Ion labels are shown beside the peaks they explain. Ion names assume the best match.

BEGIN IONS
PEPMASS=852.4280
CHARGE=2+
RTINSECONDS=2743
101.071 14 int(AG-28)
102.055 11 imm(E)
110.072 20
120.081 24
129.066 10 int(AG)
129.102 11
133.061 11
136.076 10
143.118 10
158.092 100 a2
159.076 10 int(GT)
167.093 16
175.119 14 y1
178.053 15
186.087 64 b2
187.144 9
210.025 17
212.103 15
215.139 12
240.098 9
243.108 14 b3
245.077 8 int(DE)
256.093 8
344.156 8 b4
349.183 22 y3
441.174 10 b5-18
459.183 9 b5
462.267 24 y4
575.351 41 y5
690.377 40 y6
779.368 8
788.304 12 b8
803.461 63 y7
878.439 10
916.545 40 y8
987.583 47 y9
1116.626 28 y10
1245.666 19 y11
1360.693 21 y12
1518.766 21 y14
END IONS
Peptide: [Carbamidomethyl]-GAGTDEEAIIDILSSR (medium)

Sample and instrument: Source organism: Macrostomum lignano. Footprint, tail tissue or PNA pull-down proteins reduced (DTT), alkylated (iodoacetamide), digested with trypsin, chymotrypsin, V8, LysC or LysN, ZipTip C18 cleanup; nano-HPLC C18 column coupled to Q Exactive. Conditions of this sample: strain: DV1; material: adhesive footprints. Peptides were produced with trypsin as the protease. Fragmentation: HCD; instrument: Q Exactive.